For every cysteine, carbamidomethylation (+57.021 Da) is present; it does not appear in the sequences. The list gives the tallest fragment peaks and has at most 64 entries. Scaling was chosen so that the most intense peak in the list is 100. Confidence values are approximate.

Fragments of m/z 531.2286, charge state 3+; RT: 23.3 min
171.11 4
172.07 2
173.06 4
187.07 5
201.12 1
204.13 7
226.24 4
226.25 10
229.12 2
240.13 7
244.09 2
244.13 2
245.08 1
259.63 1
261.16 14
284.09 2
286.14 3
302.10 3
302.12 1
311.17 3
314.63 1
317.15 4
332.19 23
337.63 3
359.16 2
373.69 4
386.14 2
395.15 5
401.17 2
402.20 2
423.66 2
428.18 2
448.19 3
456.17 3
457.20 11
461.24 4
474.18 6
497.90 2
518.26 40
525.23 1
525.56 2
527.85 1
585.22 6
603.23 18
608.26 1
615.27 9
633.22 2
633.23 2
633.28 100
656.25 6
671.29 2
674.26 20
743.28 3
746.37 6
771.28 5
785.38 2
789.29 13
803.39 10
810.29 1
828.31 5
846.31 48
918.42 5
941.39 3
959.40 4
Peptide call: KDDDEADGLDGEAGGK
Reliability: 99%
Calculated mass: 1590.6645 Da
Matched intensity: 87%
Cleavages seen: 13 of 15
Protein: Nascent polypeptide-associated complex subunit alpha-like protein 1 (At3g12390, Q9LHG9)
Location: 41-56
Precursor neutral mass: 1590.664 Da
Peptide ends: one end was not made by the enzyme
Annotation:
171.11 4 int. GL
172.07 2 ?
173.06 4 int. DG
187.07 5 int. AD
201.12 1 int. LD-CO
204.13 7 y2
226.24 4 ?
226.25 10 ?
229.12 2 int. LD
240.13 7 ?
244.09 2 int. ADG
244.13 2 b2
245.08 1 int. DE
259.63 1 y6++
261.16 14 y3
284.09 2 int. DGE-H2O
286.14 3 int. DGL
302.10 3 int. DGE
302.12 1 b5++
311.17 3 ?
314.63 1 ?
317.15 4 y7++
332.19 23 y4
337.63 3 b6++
359.16 2 b3
373.69 4 y8++
386.14 2 b7-H2O++
395.15 5 b7++
401.17 2 int. DGLD
402.20 2 y9++
423.66 2 b8++
428.18 2 ?
448.19 3 ?
456.17 3 b4-H2O
457.20 11 ?
461.24 4 y5
474.18 6 b4
497.90 2 ?
518.26 40 y6
525.23 1 ?
525.56 2 ?
527.85 1 ?
585.22 6 b5-H2O
603.23 18 b5
608.26 1 y13-H2O++
615.27 9 y7-H2O
633.22 2 ?
633.23 2 ?
633.28 100 y7
656.25 6 b6-H2O
671.29 2 ?
674.26 20 b6
743.28 3 ?
746.37 6 y8
771.28 5 b7-H2O
785.38 2 y9-H2O
789.29 13 b7
803.39 10 y9
810.29 1 ?
828.31 5 b8-H2O
846.31 48 b8
918.42 5 y10
941.39 3 b9-H2O
959.40 4 b9

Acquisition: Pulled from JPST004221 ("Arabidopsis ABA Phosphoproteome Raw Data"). The sample was prepared from Arabidopsis thaliana. Sample details: strain: Col-0; genotype: wild type; material: shoot; treatment: abscisic acid (ABA); dose: 50 µM; time: 90 min; extract: phosphopeptide enrichment (HAMMOC). Peptides were generated by digestion with trypsin. Precursors were fragmented using HCD; instrument: Q Exactive.